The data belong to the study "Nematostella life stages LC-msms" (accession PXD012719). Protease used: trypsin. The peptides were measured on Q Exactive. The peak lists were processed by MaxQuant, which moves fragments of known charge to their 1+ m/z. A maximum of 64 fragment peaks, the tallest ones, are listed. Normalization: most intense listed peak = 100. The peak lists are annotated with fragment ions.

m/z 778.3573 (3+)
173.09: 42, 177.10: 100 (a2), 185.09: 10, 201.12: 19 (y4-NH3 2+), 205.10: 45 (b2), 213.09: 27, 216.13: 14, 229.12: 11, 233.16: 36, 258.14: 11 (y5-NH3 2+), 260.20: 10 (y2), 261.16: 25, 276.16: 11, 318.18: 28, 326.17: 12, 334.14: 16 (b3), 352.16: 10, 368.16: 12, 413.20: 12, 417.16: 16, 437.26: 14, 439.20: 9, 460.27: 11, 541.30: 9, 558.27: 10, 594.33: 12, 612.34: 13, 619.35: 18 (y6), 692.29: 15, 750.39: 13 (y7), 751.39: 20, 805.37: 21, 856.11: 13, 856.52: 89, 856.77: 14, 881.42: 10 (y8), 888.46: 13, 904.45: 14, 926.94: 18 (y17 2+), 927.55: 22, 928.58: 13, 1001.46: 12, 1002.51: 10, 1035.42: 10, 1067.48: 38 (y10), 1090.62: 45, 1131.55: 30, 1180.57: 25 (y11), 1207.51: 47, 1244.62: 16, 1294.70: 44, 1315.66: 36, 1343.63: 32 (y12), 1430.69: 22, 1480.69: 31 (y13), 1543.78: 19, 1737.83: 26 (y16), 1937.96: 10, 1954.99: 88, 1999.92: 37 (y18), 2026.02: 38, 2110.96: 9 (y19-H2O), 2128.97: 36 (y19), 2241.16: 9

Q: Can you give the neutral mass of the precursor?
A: With 1.00728 as the proton mass, (m/z − 1.00728) × 3 = 2332.050 Da.

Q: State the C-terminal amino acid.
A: Lysine, written K.

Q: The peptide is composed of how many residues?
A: A total of 21 residues.

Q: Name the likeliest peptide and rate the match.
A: GFEFDSGIHYIGEMMSNSAIK (secure, 99%)

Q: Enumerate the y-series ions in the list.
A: y2, y6, y7, y8, y10, y11, y12, y13, y16, y17, y18 and y19.

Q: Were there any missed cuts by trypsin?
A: None.

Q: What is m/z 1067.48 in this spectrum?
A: The ion y10 gives the peak at m/z 1067.48; it corresponds to the last 10 residues (GEMMSNSAIK), charge 1+.

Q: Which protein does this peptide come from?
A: All-trans-retinol 13,14-reductase (NEMVEDRAFT_v1g183264, A7RY06), residues 131 to 151.